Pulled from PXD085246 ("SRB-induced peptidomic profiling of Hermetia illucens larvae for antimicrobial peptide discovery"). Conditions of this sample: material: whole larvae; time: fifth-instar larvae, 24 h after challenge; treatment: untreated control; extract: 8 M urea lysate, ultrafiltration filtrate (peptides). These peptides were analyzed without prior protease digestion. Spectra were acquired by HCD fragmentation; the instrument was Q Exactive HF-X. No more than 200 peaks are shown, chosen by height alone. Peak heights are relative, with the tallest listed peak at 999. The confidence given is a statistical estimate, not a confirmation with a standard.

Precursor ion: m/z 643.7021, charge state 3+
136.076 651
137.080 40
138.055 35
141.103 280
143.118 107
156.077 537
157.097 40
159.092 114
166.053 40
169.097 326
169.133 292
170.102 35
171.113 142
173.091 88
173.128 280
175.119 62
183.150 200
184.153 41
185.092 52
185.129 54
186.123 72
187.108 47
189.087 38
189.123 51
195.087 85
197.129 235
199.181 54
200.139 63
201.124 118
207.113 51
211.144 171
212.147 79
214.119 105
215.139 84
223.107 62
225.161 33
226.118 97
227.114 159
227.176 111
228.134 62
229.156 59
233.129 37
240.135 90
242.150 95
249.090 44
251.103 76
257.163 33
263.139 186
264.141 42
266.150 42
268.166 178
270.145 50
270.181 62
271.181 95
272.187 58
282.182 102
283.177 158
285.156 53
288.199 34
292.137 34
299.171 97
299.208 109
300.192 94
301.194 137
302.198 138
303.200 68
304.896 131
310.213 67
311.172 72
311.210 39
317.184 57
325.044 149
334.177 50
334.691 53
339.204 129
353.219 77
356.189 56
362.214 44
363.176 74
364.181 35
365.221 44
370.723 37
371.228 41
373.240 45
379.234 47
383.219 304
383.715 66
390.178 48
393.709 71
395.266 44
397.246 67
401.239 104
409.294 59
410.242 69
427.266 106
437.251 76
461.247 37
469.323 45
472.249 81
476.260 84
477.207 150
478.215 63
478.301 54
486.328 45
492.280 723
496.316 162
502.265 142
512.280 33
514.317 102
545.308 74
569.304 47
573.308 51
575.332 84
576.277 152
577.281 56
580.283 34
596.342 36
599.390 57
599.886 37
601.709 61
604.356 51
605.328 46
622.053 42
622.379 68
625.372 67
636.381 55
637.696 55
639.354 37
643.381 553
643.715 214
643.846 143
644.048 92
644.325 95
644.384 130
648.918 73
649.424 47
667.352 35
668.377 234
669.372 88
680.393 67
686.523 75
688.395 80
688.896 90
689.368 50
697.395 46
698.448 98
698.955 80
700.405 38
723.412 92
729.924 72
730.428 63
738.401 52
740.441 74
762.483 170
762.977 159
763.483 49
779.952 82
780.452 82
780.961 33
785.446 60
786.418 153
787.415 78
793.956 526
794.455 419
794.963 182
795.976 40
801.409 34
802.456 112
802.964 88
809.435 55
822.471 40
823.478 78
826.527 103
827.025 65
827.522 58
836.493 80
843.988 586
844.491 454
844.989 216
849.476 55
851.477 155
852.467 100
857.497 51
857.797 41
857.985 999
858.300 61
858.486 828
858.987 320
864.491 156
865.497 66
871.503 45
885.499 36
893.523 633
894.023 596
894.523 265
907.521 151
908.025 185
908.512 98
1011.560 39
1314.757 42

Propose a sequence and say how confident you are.
1. TVDRPVPVPIREVQQVP	0.99

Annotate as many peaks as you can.
215.139: y2 +VP
201.124: b2 +TV
472.249: b4 +DR
569.304: b5 +P
285.156: b5²⁺
668.377: b6 +V
334.691: b6²⁺
383.219: b7²⁺ +P
864.491: b8 +V
680.393: b12²⁺
729.924: b13²⁺ +V
793.956: b14²⁺ +Q
857.985: b15²⁺ +Q
907.521: b16²⁺ +V
197.129: y2-H2O
785.446: b14-NH3²⁺
849.476: b15-NH3²⁺
173.128: a2
637.696: precursor-H2O³⁺
310.213: VPI internal
723.412: PIREVQ internal
730.428: b13²⁺ 13C
794.455: b14²⁺ 13C
794.963: b14²⁺ 13C2
858.486: b15²⁺ 13C
858.987: b15²⁺ 13C2
865.497: b8 13C
908.025: b16²⁺ 13C